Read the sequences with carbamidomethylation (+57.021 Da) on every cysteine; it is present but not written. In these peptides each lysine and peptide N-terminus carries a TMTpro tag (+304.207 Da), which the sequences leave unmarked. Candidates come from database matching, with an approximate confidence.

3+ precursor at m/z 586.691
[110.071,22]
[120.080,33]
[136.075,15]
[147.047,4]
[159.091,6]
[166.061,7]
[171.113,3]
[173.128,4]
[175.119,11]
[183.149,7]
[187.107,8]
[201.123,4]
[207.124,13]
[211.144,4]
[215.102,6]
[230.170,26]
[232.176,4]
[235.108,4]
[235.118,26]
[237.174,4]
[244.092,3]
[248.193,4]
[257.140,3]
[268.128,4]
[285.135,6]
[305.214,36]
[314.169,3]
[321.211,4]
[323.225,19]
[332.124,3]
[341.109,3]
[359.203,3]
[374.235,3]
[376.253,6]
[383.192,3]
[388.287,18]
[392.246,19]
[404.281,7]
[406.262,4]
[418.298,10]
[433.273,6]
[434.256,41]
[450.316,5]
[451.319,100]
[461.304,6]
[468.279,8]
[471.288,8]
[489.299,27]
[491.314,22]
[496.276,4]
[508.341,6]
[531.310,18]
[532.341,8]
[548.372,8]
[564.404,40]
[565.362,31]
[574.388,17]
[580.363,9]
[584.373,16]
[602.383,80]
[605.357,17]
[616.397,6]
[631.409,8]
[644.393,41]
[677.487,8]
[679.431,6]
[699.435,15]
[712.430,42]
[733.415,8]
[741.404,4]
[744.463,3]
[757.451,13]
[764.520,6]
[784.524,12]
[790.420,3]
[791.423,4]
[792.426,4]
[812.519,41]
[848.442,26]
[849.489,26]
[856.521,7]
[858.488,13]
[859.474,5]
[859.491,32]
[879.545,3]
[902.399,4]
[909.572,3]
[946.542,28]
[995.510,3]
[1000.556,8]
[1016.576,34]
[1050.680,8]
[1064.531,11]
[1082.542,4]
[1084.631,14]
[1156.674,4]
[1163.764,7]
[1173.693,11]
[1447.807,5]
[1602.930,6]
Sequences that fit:
1. PSLPLPHFNK	0.98
PTMs: only the fixed ones | Elemental formula: C71[13C]14H134N16[15N]4O19 | Matched intensity: 41% | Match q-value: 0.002 | Source protein: WD repeat-containing protein 18 (Wdr18, Q4VBE8) | Protein positions: 332-341 | Protein's organism: Mus musculus
Marked peaks: y1 451.319; y2 565.362; y3 712.430; y4 849.489; y5 946.542; y7 1156.674; b2 489.299; b3 602.383; b4 699.435; b5 812.519; b6 909.572; b2-H2O 471.288; b3-H2O 584.373; a2 461.304; a3 574.388; a5 784.524; immonium H 110.071; immonium F 120.080; intact tag 305.214

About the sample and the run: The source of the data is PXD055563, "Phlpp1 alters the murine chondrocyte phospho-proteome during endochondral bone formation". Species sampled: Mus musculus. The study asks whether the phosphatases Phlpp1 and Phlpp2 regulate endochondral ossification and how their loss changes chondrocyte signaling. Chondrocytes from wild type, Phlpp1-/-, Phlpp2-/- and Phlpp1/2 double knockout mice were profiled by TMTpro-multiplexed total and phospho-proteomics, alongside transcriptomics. Recorded for this sample: material: chondrocytes; extract: total protein (unenriched); fraction: 10. Digestion protease: trypsin. Measurements were performed with Orbitrap Fusion Lumos as the instrument.